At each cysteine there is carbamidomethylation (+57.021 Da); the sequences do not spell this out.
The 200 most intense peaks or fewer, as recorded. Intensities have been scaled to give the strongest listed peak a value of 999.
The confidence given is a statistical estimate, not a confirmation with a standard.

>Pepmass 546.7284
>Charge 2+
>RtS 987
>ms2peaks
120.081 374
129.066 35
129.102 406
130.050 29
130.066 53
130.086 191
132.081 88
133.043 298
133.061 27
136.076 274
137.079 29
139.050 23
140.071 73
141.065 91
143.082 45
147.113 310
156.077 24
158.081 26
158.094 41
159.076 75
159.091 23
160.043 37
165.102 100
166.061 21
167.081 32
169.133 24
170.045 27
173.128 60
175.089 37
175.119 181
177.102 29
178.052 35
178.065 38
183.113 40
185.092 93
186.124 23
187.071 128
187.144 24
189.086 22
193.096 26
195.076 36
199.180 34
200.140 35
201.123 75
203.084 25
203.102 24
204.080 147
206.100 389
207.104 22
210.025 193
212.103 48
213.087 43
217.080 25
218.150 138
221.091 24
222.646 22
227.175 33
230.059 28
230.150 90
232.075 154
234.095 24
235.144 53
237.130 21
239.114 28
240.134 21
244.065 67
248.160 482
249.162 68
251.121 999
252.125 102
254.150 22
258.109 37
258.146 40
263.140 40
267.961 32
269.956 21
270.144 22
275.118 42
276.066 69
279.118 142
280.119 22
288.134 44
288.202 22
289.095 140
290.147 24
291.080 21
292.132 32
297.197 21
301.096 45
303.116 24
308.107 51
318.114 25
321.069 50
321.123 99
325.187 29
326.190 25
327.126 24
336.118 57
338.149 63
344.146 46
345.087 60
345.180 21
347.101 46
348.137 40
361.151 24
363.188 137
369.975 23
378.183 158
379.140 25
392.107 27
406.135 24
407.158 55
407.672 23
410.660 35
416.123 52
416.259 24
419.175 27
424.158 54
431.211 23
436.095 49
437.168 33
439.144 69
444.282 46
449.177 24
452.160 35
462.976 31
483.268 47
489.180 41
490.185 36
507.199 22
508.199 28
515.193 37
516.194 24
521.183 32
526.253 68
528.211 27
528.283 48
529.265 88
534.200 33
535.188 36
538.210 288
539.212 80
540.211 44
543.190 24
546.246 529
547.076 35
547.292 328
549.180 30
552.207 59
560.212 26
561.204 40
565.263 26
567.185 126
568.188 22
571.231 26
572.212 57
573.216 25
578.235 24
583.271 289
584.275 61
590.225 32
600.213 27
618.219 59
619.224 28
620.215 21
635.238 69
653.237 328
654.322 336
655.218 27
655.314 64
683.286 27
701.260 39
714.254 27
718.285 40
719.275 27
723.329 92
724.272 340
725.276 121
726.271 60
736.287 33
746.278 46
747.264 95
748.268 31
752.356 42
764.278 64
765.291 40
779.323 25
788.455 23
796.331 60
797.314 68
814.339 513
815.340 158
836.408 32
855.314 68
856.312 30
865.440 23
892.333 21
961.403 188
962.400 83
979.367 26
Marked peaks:
y1 147.113
y2 248.160
y3 363.188
y4 526.253
y5 583.271
y6 654.322
y7 814.339
y7²⁺ 407.672
y8 961.403
b2 279.118
b3 439.144
y1-H2O 129.102
y1-NH3 130.086
y2-H2O 230.150
y3-H2O 345.180
y5-H2O 565.263
y7-H2O 796.331
y7-NH3 797.314
a2 251.121
parent-NH3²⁺ 538.210
internal AG 129.066
internal DT-CO 189.086
internal GY-CO 193.096
internal CA-CO 204.080
internal DT 217.080
internal GY 221.091
internal CA 232.075
internal CAG 289.095
internal FC 308.107
internal GYD 336.118
internal FCA 379.140
internal AGYD 407.158
internal GYDT 437.168
internal CAGY 452.160
imm F 120.081
imm C(cam) 133.043
imm Y 136.076
imm Y iso1 137.079
y2 iso1 249.162
a2 iso1 252.125
b2 iso1 280.119
y5 iso1 584.275
y7 iso1 815.340
y8 iso1 962.400
Match: MFCAGYDTK
Certainty: 0.99
Modified residues: only the fixed ones
Chemical formula: C47H69N11O15S2
Error: +0.6 ppm
Intensity explained: 45%
Cleavages seen: 8 of 8
From protein: Coagulation factor X (F10, P00742)
Residues: 402-410
Taxon: Homo sapiens

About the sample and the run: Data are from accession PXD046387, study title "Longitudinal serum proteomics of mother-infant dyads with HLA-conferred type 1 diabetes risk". The sample was obtained from Homo sapiens. Recorded for this sample: material: cord blood serum; clinical group: HLA-conferred type 1 diabetes risk; time: birth. Proteolysis: trypsin. Fragmentation: HCD; instrument: Q Exactive HF.